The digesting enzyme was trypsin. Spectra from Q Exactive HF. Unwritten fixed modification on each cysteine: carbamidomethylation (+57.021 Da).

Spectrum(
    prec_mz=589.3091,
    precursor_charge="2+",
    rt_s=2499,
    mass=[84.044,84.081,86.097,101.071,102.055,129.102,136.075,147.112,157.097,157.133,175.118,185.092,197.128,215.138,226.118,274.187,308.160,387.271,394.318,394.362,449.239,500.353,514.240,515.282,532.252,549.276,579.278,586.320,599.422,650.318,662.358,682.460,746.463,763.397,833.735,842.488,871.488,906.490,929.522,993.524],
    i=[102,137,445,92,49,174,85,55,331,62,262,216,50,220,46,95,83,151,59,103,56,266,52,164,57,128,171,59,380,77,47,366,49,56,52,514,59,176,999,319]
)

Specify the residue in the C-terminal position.
Arginine, symbol R.

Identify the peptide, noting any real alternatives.
1) SPSCM(+15.99)VLLVR - 0.90

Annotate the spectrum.
86.097 imm L/I | 157.097 a2 | 175.118 y1 | 185.092 b2 | 274.187 y2 | 387.271 y3 | 500.353 y4 | 599.422 y5 | 682.460 y6-64 | 746.463 y6 | 842.488 y7-64 | 906.490 y7 | 929.522 y8-64 | 993.524 y8

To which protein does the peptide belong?
Adducin related protein (G4V7X9), residues 294 to 303.